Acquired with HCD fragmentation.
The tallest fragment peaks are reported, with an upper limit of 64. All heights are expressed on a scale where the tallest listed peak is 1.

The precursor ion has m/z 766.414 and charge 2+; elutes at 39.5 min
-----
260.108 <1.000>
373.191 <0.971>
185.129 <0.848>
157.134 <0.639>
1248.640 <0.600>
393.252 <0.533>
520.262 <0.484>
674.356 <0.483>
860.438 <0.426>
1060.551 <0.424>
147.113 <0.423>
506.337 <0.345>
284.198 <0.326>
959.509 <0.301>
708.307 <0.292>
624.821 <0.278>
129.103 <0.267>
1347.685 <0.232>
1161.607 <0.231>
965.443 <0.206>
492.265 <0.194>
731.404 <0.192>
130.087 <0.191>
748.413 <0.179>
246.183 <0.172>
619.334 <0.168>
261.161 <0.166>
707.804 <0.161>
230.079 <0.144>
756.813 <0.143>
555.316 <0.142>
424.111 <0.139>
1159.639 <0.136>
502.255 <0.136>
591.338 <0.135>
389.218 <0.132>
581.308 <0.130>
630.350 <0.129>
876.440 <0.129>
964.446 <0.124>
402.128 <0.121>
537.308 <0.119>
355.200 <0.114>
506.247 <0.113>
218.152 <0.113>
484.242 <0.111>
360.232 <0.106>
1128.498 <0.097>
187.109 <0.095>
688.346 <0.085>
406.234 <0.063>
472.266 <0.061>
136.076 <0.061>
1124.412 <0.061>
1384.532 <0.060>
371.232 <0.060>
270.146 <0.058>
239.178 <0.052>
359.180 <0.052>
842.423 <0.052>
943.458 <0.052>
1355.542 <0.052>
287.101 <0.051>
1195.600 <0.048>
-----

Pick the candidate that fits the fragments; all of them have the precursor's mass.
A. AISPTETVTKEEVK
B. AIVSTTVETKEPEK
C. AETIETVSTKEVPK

(B)
The b and y ion matches total 5 for A, 16 for B and 2 for C.

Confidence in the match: very likely, 90%
Peak assignments:
* 147.113 = y1 +K
* 502.255 = y4 +EPE
* 630.350 = y5 +K
* 731.404 = y6 +T
* 860.438 = y7 +E
* 959.509 = y8 +V
* 1060.551 = y9 +T
* 1161.607 = y10 +T
* 581.308 = y10 2+
* 1248.640 = y11 +S
* 624.821 = y11 2+
* 674.356 = y12 2+ +V
* 185.129 = b2 +AI
* 284.198 = b3 +V
* 371.232 = b4 +S
* 1159.639 = b11
* 129.103 = y1-H2O
* 130.087 = y1-NH3
* 355.200 = y3-H2O
* 484.242 = y4-H2O
* 842.423 = y7-H2O
* 555.316 = b6-H2O
* 157.134 = a2
* 187.109 = int VS